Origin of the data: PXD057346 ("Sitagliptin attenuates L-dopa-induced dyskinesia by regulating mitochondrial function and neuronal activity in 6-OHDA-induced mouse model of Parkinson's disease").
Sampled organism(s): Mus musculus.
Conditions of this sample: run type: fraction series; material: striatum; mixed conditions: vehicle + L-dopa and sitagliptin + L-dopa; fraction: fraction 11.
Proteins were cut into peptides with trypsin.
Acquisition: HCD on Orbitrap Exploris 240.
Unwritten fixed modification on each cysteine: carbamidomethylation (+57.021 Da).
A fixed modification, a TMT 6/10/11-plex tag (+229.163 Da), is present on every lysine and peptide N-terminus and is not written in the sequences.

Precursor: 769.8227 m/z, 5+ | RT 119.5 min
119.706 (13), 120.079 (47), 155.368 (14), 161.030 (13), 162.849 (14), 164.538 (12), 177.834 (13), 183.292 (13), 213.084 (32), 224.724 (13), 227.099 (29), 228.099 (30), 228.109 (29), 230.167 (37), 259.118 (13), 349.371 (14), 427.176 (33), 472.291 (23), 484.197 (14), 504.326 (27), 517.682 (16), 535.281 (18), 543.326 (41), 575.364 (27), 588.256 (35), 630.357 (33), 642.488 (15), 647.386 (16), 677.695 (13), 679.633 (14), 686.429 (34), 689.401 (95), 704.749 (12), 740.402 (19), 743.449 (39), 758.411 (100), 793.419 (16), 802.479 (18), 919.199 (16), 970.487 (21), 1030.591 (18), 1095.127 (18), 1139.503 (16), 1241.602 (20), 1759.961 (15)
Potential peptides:
* ELASQPDVDGFLVGGASLKPEFVDIINAKQ - 90%
Chemical formula: C166[13C]12H285N38[15N]3O52 | Theoretical neutral mass: 3844.1231 Da | Share of listed intensity explained: 60% | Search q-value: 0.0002 | Protein match: Triosephosphate isomerase (Tpi1, P17751) | Protein positions: 220-249 | Species: Mus musculus | Observed mass: 3844.077 Da | Order not fixed by the main ion series: E1-L2, P6-D7, V8-G10, F11-V23, D24-I25, K29-Q30
Assigned peaks: y2 (504.326), y3 (575.364), y4 (689.401), y5 (802.479), y7 (1030.591), b2 (472.291), b3 (543.326), b4 (630.357), b5 (758.411), b7 (970.487), b10 (1241.602), b5-H2O (740.402), internal PD (213.084), internal PE (227.099), internal PDVD (427.176), internal PDVDG (484.197), internal PEFVD (588.256), imm F (120.079), tag ion (230.167)